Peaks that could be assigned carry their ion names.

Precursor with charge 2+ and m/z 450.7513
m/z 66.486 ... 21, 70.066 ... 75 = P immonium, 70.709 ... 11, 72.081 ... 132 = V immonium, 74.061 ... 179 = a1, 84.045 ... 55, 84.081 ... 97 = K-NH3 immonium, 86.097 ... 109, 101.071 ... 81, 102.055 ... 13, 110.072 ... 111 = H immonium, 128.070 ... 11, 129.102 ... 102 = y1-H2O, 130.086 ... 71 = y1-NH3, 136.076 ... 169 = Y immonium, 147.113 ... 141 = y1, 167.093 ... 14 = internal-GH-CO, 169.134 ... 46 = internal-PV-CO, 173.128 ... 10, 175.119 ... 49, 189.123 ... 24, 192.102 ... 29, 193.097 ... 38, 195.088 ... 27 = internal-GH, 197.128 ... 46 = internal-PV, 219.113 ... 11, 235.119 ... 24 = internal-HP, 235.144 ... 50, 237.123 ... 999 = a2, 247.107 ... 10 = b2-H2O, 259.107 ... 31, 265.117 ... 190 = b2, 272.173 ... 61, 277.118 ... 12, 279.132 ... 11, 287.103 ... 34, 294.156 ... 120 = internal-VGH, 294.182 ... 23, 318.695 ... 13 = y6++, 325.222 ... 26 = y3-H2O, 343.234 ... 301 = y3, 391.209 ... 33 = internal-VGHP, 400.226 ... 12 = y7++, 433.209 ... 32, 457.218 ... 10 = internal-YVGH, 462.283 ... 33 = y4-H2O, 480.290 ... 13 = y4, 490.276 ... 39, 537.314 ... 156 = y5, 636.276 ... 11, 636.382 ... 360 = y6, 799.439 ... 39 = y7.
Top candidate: TYVGHPVK
Reliability: confident
Could also be: none close
Modified residues: none; Formula: C42H65N11O11; Monoisotopic mass: 899.4865 Da; Precursor mass error: +1.7 ppm; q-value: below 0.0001; Protein's organism: Homo sapiens

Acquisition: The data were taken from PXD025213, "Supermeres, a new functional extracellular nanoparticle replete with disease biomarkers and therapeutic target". The sample under study is from Homo sapiens. Proteolysis was carried out with trypsin. The fragmentation method was HCD, and the measurements were made on Q Exactive Plus.